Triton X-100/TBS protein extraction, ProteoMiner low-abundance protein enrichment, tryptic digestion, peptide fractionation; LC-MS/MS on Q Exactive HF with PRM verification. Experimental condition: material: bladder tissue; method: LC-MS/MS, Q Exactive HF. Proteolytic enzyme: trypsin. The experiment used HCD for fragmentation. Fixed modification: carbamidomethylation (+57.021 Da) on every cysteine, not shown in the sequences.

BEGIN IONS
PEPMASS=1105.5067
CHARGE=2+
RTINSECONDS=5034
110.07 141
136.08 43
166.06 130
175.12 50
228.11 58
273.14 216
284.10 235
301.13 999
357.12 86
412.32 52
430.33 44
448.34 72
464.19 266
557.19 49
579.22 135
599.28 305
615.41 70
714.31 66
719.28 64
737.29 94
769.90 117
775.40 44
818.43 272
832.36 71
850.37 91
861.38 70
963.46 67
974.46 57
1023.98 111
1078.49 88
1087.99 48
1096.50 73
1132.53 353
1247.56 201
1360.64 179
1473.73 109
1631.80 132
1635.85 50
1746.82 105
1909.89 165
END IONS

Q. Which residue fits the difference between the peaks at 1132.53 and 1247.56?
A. It works out to 115.03, which fits aspartate (D) (residue mass 115.03).

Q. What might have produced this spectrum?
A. YHYN(deam)GTLLDGTLFDSSYSR - 99%

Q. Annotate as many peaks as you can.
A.
mz,ion
175.12,y_1
599.28,y_5
714.31,y_6
861.38,y_7
974.46,y_8
1132.53,y_10
1247.56,y_11
1360.64,y_12
1473.73,y_13
1631.80,y_15
1746.82,y_16
1909.89,y_17
1023.98,y_18^2+
301.13,b_2
464.19,b_3
579.22,b_4
737.29,b_6
850.37,b_7
963.46,b_8
1078.49,b_9
719.28,b_6-H2O
832.36,b_7-H2O
273.14,a_2
1096.50,precursor-H2O^2+
110.07,immonium H
136.08,immonium Y

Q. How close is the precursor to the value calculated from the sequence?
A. We calculate m/z 1105.5055, so the error is +1.1 ppm.

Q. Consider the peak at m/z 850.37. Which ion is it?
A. The peak at m/z 850.37 is the ion b_7, which here means the first 7 residues (YHYNGTL), charge 1+.

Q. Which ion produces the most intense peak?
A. The ion observed at m/z 301.13 is b_2. It represents the first 2 residues (YH), charge 1+.

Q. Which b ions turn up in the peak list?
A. b2, b3, b4, b6, b7, b8 and b9.